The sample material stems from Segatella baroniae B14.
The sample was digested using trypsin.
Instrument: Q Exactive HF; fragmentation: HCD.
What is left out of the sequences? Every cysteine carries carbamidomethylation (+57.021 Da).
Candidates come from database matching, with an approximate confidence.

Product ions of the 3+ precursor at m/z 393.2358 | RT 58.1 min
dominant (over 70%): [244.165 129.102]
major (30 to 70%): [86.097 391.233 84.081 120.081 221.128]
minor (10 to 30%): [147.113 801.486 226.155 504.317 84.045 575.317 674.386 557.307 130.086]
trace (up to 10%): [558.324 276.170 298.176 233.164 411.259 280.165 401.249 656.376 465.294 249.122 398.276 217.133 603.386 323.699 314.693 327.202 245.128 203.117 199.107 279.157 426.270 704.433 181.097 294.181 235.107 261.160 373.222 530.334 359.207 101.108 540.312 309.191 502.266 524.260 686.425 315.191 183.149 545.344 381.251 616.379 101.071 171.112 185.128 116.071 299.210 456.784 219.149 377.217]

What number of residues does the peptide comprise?
10 residues long.

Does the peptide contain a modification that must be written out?
No, none.

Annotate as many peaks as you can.
147.113 (y1 +K) | 244.165 (y2 +P) | 391.233 (y3 +F) | 504.317 (y4 +I) | 603.386 (y5 +V) | 704.433 (y6 +T) | 801.486 (y7 +P) | 401.249 (y7(2+)) | 465.294 (y8(2+) +K) | 249.122 (b2 +TF) | 377.217 (b3 +K) | 575.317 (b5 +PT) | 674.386 (b6 +V) | 129.102 (y1-H2O) | 130.086 (y1-NH3) | 226.155 (y2-H2O) | 373.222 (y3-H2O) | 686.425 (y6-H2O) | 456.784 (y8-NH3(2+)) | 359.207 (b3-H2O) | 557.307 (b5-H2O) | 279.157 (b5-H2O(2+)) | 656.376 (b6-H2O) | 221.128 (a2) | 171.112 (int(PT-CO)) | 181.097 (int(PT-H2O)) | 199.107 (int(PT)) | 217.133 (int(FP-CO)) | 233.164 (int(IF-CO)) | 245.128 (int(FP)) | 261.160 (int(IF)) | 276.170 (int(FK)) | 280.165 (int(PTV-H2O)) | 298.176 (int(PTV)) | 309.191 (int(KPT-H2O)) | 327.202 (int(KPT)) | 411.259 (int(PTVI)) | 426.270 (int(KPTV)) | 558.324 (int(PTVIF)) | 84.081 (Imm-K-NH3) | 86.097 (Imm-L/I) | 101.108 (Imm-K) | 120.081 (Imm-F)

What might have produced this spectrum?
TFKPTVIFPK
Confidence: almost certain
Other contenders: none found

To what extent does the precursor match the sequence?
Error -4.3 ppm vs. calculated m/z 393.2375.

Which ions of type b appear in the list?
b2, b3, b5 and b6.